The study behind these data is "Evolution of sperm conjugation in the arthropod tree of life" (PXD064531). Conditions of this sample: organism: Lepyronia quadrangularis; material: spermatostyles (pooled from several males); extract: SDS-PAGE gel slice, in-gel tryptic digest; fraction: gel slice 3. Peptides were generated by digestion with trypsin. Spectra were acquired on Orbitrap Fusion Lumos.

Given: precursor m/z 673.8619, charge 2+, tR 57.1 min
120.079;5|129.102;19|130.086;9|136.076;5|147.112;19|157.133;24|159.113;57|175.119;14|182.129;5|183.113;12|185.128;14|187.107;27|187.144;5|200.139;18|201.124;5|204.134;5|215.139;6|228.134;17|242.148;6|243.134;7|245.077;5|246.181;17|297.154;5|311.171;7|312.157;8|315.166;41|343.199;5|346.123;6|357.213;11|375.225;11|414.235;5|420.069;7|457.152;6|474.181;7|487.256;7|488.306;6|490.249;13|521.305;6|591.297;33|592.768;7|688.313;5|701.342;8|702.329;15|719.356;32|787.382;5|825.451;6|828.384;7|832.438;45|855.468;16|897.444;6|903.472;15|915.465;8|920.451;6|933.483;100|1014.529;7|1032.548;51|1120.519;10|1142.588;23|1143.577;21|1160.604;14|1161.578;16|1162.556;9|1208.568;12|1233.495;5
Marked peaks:
147.112 → y_1+
246.181 → y_2+
375.225 → y_3+
490.249 → y_4+
591.297 → y_5+
719.356 → y_6+
832.438 → y_7+
933.483 → y_8+
1032.548 → y_9+
1160.604 → y_10+
187.107 → b_2+
315.166 → b_3+
414.235 → b_4+
129.102 → y_1-H2O+
130.086 → y_1-NH3+
357.213 → y_3-H2O+
701.342 → y_6-H2O+
702.329 → y_6-NH3+
1143.577 → y_10-NH3+
297.154 → b_3-H2O+
159.113 → a_2+
183.113 → internal VT-H2O
187.144 → internal TL-CO
200.139 → internal VQ-CO
201.124 → internal VT
215.139 → internal TL
228.134 → internal VQ
242.148 → internal LQ
245.077 → internal DE
343.199 → internal TLQ
346.123 → internal TDE
474.181 → internal QTDE
Best hit: SVQVTLQTDEVK
How sure: 99%
Molecular formula: C57H99N15O22
Monoisotopic mass: 1345.7089 Da
Precursor error: +0.3 ppm
Matched intensity: 69%
Cleavages seen: 10 of 11
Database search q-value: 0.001
Source protein: Band 7 domain-containing protein (g.36462, A0A1B6FWX8)
Precursor neutral mass: 1345.709 Da
Order not shown by the fragments: S1-V2